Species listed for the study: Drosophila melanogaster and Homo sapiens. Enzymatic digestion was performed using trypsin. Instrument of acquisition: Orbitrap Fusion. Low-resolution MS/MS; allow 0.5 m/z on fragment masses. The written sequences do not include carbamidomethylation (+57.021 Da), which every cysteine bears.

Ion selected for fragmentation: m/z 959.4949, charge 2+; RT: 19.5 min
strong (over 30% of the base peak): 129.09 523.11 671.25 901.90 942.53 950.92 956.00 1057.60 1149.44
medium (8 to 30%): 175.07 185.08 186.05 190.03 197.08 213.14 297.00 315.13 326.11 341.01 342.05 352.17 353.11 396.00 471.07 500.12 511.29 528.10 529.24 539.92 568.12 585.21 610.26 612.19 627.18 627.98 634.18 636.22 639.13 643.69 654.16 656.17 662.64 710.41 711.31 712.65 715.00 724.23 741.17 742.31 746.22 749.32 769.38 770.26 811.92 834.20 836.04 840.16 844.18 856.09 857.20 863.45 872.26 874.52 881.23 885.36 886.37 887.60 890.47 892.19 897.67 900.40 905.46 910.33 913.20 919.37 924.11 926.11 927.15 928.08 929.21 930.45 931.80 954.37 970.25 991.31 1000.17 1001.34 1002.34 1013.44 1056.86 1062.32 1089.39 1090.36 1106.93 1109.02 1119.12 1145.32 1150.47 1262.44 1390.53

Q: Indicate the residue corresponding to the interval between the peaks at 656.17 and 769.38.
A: The step is 113.21; leucine or isoleucine (L/I) has residue mass 113.08 and matches it.

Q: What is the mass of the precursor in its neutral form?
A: The m/z less the proton mass (1.00728), all multiplied by 2, is 1916.975 Da.

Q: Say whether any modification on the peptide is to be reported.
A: No, none.

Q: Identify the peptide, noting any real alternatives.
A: GKENVQLSAQNILSCTR [0.99]

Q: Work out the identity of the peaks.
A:
y10: 1149.44
y4: 523.11
y9: 1062.32
y8: 991.31
y1: 175.07
y6: 749.32
y11: 1262.44
y10 isotope: 1150.47
y7: 863.45
y12: 1390.53
b6: 656.17
b5: 528.10
b3: 315.13
y5: 636.22
b3-H2O: 297.00
a5: 500.12
b6-NH3: 639.13
b9-NH3: 910.33
b7: 769.38

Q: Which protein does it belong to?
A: RE01730p (Swim, Q7JWQ7, Drosophila melanogaster), residues 232 to 248.